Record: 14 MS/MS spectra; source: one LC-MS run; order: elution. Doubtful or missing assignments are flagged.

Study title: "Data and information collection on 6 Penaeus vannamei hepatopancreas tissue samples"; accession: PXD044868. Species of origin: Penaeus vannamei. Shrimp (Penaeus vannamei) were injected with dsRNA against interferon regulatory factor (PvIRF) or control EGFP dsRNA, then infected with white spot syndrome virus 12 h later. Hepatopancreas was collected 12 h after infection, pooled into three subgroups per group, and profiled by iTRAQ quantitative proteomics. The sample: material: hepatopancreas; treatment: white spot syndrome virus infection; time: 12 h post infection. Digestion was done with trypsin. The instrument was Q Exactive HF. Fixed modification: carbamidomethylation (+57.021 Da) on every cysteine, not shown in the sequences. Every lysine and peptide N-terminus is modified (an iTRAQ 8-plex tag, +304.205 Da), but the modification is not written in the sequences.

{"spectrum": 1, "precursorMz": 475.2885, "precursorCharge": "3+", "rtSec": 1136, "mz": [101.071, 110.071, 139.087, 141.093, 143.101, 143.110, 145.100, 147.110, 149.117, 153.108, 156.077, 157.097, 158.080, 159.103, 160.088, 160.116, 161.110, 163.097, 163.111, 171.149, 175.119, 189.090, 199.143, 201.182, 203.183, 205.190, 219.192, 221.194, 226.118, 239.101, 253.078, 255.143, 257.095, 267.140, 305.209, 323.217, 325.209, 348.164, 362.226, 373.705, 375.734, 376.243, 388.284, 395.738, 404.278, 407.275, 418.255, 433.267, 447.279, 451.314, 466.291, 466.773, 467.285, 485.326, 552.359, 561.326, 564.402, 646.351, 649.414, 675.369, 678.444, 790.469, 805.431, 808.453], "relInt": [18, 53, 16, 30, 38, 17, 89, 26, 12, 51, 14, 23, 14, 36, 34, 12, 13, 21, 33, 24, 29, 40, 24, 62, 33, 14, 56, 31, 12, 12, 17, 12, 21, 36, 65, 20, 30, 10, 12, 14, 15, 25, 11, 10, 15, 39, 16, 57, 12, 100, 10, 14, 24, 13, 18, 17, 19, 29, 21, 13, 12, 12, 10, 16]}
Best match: QQNANLK (confidence 90%)
Mass error: +2.3 ppm | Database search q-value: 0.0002 | Residues the ladder does not order: none
Ions assigned: immonium Q 101.071, intact tag 305.209, b1 433.267, y1 451.314, b2 561.326, y2 564.402, b3 675.369, y3 678.444

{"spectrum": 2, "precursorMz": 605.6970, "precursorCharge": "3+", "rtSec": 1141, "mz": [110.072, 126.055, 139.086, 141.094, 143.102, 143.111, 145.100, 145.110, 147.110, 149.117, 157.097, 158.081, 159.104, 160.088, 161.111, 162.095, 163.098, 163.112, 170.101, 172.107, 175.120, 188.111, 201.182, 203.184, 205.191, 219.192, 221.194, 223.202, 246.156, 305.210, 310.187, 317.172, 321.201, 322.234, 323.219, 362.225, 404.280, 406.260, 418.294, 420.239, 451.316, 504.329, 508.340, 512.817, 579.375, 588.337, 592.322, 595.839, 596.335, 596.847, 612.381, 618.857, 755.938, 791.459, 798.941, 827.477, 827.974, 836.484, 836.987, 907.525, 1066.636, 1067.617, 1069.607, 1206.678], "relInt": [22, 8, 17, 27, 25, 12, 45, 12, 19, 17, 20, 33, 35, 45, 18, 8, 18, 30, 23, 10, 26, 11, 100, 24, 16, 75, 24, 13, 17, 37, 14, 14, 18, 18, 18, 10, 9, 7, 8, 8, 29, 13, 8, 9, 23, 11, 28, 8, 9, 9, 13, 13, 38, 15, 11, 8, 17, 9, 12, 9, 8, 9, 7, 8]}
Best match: TADKPDAGK (confidence 90%)
Mass error: +1.4 ppm | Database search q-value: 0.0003 | Residues the ladder does not order: A2-D3, P5-D6
Ions assigned: y2-NH3^2 246.156, b1 406.260, y1 451.316, y2 508.340, b4^2 512.817, y3 579.375, b3 592.322, y6^2 612.381, b6^2 618.857, y5 791.459

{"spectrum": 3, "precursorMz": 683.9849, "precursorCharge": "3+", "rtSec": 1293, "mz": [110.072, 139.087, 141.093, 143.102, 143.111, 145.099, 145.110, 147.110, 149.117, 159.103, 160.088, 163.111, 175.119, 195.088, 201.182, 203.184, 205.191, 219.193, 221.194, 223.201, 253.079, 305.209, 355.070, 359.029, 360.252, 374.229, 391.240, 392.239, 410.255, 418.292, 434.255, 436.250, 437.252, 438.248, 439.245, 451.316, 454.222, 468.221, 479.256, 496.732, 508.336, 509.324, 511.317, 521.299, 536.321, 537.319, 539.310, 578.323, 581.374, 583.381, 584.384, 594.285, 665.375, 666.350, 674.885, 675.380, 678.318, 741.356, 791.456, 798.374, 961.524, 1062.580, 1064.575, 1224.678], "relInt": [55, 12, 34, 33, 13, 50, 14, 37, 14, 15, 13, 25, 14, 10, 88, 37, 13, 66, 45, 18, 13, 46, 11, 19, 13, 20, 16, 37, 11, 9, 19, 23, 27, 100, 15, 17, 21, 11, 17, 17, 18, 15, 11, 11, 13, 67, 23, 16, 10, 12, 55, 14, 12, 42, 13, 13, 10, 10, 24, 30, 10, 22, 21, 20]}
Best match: ECFGHGTCECGK (confidence 90%)
Mass error: +0.0 ppm | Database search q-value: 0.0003 | Residues the ladder does not order: T7-C10
Ions assigned: immonium H 110.072, b1 434.255, y1 451.316, b5^2 468.221, b6^2 496.732, y2 508.336, b2 594.285, b3 741.356, b4 798.374

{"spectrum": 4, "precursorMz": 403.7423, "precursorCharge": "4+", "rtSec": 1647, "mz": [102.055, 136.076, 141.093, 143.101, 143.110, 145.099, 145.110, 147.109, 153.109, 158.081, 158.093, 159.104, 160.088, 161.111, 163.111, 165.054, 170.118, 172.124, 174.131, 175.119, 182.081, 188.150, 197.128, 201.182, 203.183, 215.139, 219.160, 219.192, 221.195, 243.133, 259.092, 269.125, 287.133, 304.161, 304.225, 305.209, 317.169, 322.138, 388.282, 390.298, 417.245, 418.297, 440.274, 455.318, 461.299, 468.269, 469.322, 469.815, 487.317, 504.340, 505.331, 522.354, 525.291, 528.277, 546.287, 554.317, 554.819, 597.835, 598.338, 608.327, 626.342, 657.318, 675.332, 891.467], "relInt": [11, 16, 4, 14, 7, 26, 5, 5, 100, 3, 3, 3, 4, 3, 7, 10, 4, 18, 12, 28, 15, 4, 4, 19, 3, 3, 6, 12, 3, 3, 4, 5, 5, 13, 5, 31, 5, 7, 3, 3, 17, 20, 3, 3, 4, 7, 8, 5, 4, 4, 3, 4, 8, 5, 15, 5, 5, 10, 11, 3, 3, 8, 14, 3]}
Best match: LSKEEIER (confidence 99%)
Mass error: -3.2 ppm | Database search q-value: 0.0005 | Residues the ladder does not order: none
Ions assigned: immonium E 102.055, y1-NH3 158.093, y1 175.119, y2-NH3 287.133, y2 304.161, a1 390.298, y3 417.245, b1 418.297, b3^2 469.322, b2-H2O 487.317, b2 505.331, y4-H2O 528.277, y4 546.287, y6^2 554.317, y6^2 M+1 554.819, y7^2 597.835, y7^2 M+1 598.338, y5-H2O 657.318, y5 675.332

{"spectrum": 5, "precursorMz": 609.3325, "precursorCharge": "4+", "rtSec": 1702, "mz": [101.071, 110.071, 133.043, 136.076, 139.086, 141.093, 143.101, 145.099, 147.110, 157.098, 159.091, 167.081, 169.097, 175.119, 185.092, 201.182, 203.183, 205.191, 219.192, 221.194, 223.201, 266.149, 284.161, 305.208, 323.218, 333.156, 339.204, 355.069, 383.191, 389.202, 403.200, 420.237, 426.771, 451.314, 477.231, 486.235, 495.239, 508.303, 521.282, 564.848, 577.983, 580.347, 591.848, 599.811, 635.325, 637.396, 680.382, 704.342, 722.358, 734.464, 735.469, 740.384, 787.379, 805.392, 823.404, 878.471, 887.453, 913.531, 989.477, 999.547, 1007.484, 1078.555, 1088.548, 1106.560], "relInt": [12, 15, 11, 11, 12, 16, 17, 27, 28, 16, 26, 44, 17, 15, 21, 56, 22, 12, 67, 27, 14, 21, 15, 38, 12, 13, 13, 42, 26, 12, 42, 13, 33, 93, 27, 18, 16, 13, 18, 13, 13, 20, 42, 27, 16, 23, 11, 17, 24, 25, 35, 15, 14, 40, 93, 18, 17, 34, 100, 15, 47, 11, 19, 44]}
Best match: DTTGAKPVDSGCWK (confidence 90%)
Mass error: -3.3 ppm | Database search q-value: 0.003 | Residues the ladder does not order: T3-G4, A5-K6, P7-C12
Ions assigned: immonium C(cam) 133.043, immonium W 159.091, intact tag 305.208, b1 420.237, y1 451.314, b2 521.282, b6^2 591.848, y2 637.396, y10^2 878.471

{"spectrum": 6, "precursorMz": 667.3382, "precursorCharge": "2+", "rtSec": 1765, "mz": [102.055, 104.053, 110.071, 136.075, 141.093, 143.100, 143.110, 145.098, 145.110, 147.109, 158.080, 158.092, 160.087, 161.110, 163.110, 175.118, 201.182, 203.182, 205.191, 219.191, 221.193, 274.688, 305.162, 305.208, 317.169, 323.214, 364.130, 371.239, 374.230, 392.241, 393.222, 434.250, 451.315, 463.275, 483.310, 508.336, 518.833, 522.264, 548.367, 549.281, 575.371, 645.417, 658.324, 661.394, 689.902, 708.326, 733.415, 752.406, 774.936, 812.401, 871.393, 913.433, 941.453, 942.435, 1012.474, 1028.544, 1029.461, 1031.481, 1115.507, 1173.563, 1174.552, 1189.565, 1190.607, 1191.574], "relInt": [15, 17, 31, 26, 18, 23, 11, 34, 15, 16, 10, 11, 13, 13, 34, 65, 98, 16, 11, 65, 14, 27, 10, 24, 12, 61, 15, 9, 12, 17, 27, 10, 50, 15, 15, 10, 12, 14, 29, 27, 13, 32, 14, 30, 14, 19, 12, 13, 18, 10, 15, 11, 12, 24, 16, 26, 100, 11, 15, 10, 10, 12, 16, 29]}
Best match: SAYGEEAFR (confidence 99%)
Mass error: +0.1 ppm | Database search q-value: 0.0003 | Residues the ladder does not order: G4-E5
Ions assigned: immonium E 102.055, immonium Y 136.075, y1-NH3 158.092, y1 175.118, y2-NH3 305.162, intact tag 305.208, b1 392.241, y3 393.222, b2 463.275, y4 522.264, parent-H2O^2 658.324, y6 708.326, b5 812.401, y7 871.393, b6 941.453, y8 942.435, b7 1012.474

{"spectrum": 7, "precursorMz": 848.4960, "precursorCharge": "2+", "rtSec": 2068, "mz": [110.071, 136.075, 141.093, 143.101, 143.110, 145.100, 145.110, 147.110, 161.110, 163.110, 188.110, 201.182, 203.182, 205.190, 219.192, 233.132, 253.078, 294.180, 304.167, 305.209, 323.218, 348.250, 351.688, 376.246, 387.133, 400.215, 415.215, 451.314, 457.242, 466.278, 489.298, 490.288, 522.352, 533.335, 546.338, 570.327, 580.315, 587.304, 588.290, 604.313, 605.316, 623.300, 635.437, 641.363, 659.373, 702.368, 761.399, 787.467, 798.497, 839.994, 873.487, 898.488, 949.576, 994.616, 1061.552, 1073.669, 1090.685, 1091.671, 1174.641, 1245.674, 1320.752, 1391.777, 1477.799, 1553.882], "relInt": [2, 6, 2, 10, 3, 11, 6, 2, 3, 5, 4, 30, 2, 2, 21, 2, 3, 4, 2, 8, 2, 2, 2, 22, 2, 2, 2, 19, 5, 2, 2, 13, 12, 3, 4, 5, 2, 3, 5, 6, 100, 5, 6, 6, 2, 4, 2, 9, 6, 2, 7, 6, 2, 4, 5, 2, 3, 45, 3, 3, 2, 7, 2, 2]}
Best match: ANDPPVYLAK (confidence 99%)
Mass error: -2.5 ppm | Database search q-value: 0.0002 | Residues the ladder does not order: P5-V6
Ions assigned: immonium Y 136.075, internal PPV 294.180, intact tag 305.209, a1 348.250, b1 376.246, y1 451.314, internal PPVY 457.242, y6-NH3^2 489.298, b2 490.288, y2 522.352, y7^2 546.338, internal PPVYL 570.327, b3-H2O 587.304, b3-NH3 588.290, b3 605.316, y3 635.437, internal PPVYLA 641.363, b4 702.368, y4 798.497, b6 898.488, y6 994.616, b7 1061.552, y7 1091.671, b8 1174.641, b9 1245.674, y9 1320.752

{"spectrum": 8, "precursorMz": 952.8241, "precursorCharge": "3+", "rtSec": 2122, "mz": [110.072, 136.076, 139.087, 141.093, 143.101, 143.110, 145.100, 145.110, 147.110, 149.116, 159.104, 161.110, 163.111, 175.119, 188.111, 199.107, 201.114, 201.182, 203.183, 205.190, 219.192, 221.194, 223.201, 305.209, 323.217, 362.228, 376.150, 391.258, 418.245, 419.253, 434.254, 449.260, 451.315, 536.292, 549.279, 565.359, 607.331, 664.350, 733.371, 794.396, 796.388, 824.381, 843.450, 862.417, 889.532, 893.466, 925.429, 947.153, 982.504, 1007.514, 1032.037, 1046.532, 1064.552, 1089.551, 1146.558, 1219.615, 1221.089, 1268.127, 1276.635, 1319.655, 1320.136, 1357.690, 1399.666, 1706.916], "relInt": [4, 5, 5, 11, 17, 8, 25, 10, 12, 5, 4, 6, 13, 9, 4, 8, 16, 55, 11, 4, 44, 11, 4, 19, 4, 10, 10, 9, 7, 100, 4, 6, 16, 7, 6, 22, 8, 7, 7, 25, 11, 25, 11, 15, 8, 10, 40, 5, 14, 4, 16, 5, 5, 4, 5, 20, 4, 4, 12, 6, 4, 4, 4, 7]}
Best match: NPYDVPSAPGRPEITDYDNK (confidence 90%)
Mass error: -1.6 ppm | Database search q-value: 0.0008 | Residues the ladder does not order: P2-Y3, P6-D16, Y17-D18
Ions assigned: immonium Y 136.076, internal PYD 376.150, a1 391.258, b1 419.253, y1 451.315, y2 565.359, b4 794.396, y4 843.450, b5 893.466, parent-NH3^3 947.153, y15^2 982.504, b16^2 1007.514, y16^2 1032.037, y17^2 1089.551, b18^2 1146.558, y19^2 1219.615

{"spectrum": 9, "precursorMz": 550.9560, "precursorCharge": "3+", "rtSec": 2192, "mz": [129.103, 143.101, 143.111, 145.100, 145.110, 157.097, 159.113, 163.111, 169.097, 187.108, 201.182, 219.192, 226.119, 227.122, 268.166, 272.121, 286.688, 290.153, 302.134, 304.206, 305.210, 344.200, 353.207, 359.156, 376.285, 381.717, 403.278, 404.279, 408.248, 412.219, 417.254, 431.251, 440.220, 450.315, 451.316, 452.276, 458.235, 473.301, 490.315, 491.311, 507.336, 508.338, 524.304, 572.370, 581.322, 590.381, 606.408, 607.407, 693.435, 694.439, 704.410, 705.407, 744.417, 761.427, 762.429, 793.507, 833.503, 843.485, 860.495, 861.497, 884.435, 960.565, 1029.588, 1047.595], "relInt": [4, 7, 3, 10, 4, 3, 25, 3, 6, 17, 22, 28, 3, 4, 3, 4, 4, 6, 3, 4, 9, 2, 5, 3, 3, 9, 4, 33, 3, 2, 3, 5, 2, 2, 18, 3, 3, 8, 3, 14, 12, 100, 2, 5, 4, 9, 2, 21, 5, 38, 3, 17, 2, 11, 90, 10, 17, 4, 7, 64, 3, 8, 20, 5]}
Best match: FEVSPDNHVFR (confidence 55%)
Ions assigned: intact tag 305.210, b1 452.276, b2 581.322, y7 884.435

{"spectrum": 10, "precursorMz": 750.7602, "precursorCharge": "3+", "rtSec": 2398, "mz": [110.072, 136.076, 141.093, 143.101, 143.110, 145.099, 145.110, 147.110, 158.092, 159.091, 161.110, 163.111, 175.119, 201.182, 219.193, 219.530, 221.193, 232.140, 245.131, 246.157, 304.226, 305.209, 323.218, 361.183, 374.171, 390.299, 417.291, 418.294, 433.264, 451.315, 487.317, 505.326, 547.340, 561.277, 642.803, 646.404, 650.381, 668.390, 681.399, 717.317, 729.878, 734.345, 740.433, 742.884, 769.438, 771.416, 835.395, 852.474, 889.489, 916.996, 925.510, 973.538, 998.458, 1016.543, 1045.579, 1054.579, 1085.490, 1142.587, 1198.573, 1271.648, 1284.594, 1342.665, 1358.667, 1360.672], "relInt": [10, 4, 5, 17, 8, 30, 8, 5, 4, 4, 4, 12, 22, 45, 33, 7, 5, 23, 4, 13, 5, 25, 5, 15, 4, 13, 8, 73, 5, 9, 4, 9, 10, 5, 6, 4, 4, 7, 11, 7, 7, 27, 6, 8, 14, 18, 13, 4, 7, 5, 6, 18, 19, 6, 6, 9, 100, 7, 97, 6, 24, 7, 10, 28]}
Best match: LEVQDTGKPIWEAR (confidence 99%)
Mass error: -1.9 ppm | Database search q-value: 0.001 | Residues the ladder does not order: Q4-D5, T6-K8, P9-I10, W11-E12
Ions assigned: y1-NH3 158.092, immonium W 159.091, y1 175.119, y2 246.157, a1 390.299, b1 418.294, b2 547.340, y4 561.277, b3 646.404, y9^2 681.399, b8^2 740.433, y6 771.416, y12^2 852.474, b5 889.489, y13^2 916.996

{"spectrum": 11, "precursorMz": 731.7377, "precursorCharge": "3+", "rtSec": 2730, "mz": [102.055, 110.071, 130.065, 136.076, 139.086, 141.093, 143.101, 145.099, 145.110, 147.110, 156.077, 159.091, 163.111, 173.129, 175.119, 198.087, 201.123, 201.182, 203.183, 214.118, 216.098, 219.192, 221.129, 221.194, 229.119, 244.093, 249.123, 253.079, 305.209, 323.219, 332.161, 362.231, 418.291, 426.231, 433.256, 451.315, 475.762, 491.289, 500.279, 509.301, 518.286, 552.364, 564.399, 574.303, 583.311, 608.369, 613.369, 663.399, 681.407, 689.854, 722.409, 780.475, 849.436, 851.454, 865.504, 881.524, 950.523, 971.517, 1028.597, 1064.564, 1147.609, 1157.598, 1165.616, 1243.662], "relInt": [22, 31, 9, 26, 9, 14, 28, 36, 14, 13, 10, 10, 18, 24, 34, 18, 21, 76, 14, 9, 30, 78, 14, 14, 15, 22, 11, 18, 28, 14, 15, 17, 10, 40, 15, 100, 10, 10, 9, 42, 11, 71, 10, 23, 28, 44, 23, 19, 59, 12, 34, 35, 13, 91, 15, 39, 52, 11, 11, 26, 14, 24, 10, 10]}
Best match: GFVNEVNTFTVETK (confidence 99%)
Mass error: -1.2 ppm | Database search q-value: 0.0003 | Residues the ladder does not order: none
Ions assigned: immonium E 102.055, internal TV-CO 173.129, internal NT-H2O 198.087, internal TV 201.123, internal VN 214.118, internal NT 216.098, internal TF-CO 221.129, internal EV 229.119, internal NE 244.093, internal TF 249.123, intact tag 305.209, b1 362.231, y1 451.315, b2-H2O 491.289, b2 509.301, y2 552.364, b3 608.369, y3-H2O 663.399, y3 681.407, b4 722.409, y4 780.475, b5 851.454, y5 881.524, b6 950.523, y6 1028.597, b7 1064.564, b8-H2O 1147.609, b8 1165.616

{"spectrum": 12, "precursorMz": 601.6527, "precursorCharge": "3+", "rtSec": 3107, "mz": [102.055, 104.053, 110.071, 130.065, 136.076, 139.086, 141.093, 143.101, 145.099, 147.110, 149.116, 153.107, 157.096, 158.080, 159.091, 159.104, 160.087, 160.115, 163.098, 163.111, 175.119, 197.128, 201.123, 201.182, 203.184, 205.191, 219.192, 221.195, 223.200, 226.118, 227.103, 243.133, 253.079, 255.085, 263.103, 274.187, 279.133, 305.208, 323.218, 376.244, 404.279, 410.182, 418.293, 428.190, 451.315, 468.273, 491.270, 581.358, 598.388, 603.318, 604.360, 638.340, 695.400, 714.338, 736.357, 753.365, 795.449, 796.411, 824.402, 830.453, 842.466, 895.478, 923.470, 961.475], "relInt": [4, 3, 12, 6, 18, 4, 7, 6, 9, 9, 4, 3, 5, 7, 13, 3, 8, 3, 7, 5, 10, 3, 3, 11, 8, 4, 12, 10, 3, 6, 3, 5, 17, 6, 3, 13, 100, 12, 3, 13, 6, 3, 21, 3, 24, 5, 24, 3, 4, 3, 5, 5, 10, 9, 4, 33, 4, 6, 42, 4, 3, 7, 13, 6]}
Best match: IYNFPQEAFDVR (confidence 90%)
Mass error: +3.1 ppm | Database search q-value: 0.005 | Residues the ladder does not order: P5-Q6, E7-D10
Ions assigned: immonium E 102.055, immonium Y 136.076, y1 175.119, y2 274.187, b1 418.293, b2 581.358, b3 695.400, y6 736.357, b4 842.466, y8 961.475

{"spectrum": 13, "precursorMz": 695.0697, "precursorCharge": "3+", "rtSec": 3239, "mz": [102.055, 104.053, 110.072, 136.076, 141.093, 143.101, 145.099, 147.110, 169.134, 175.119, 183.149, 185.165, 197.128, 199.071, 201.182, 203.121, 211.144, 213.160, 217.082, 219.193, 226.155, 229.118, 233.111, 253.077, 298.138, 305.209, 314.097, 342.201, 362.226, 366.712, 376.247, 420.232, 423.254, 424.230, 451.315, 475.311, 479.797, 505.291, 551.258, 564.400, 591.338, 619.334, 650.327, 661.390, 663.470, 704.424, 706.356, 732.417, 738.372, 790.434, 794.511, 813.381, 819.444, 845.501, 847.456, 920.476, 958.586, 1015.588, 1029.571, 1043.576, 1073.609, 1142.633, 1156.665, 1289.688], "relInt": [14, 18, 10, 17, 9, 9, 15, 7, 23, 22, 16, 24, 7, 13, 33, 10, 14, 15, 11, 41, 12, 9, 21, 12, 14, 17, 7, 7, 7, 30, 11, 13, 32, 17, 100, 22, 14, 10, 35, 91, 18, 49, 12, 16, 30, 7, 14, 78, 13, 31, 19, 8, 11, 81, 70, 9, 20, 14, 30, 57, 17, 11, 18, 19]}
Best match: AENLLLDSEMVIK (confidence 99%)
Mass error: +0.8 ppm | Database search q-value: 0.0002 | Residues the ladder does not order: S8-E9
Ions assigned: immonium E 102.055, immonium M 104.053, internal LLD 342.201, b1 376.247, y1 451.315, b2 505.291, y2 564.400, a3 591.338, b3 619.334, y3 663.470, a4 704.424, b4 732.417, y4 794.511, b5 845.501, b6 958.586, b7 1073.609, b8-H2O 1142.633, b9 1289.688

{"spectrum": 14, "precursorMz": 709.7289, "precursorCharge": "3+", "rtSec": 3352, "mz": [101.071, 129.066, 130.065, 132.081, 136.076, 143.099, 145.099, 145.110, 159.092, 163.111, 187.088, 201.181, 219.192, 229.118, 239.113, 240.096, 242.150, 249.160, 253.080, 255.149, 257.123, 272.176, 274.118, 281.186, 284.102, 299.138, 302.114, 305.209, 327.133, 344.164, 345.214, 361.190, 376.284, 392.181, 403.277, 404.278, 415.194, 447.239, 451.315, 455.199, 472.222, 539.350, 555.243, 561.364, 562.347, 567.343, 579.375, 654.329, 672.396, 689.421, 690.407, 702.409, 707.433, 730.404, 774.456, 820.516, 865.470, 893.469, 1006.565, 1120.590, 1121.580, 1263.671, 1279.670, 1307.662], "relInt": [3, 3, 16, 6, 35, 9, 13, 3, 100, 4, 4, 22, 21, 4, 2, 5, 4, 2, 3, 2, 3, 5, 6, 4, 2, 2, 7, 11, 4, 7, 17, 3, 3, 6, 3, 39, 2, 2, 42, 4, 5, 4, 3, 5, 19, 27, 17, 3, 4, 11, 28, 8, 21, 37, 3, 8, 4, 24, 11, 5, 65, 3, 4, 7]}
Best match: VYYYLDWIQQK (confidence 99%)
Mass error: -0.6 ppm | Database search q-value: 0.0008 | Residues the ladder does not order: L5-D6
Ions assigned: immonium Q 101.071, immonium Y 136.076, immonium W 159.092, internal LD 229.118, internal IQ 242.150, internal QQ 257.123, internal DW-CO 274.118, internal YY-CO 299.138, internal DW 302.114, intact tag 305.209, internal YY 327.133, a1 376.284, internal YLD 392.181, b1 404.278, internal LDW 415.194, y1 451.315, a2 539.350, internal YYLD 555.243, y2-H2O 561.364, y2-NH3 562.347, b2 567.343, y2 579.375, y3-H2O 689.421, y3-NH3 690.407, a3 702.409, y3 707.433, b3 730.404, y4 820.516, a4 865.470, b4 893.469, b6 1121.580, a7 1279.670, b7 1307.662